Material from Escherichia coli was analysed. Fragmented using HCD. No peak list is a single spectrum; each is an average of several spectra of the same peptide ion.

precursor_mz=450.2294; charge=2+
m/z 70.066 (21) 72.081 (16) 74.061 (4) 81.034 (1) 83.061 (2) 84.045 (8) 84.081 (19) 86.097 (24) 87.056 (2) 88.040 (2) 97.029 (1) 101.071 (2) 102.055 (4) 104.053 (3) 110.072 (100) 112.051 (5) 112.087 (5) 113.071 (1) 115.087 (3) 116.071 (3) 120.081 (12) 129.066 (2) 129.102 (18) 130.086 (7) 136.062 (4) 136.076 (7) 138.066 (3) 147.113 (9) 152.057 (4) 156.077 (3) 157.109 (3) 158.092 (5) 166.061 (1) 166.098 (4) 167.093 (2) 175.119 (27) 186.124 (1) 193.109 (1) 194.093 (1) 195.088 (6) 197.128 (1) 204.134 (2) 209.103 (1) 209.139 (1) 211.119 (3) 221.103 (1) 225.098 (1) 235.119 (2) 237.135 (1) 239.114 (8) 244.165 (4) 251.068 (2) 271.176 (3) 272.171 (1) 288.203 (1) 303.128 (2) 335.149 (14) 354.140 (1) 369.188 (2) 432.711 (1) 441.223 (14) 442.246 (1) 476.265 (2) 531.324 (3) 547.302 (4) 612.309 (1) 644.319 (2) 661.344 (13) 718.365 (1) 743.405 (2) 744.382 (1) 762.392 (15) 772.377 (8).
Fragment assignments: immonium T 74.06 | immonium L/I 86.10 | immonium N 87.06 | AG-CO internal 101.07 | immonium M 104.05 | immonium H 110.07 | immonium R-NH3 112.09 | AG internal 129.07 | y1-H2O 157.11 | y1-NH3 158.09 | y1 175.12 | a2 211.12 | b2-H2O 221.10 | b2 239.11 | y2-NH3 271.18 | y2 288.20 | b3-H2O 335.15 | precursor-H2O 2+ 441.22 | y4 476.27 | y5 547.30 | y6-NH3 644.32 | y6 661.34 | y7-H2O 744.38 | y7 762.39
Suggested sequence: HTNAGMLR (very high, 99%)
Modifications: none | Cleavages seen: 6 of 7 | Protein match: Ras-like GTPase YcjX (ycjX, P76046) | Location: 250-257 | Protein's organism: Escherichia coli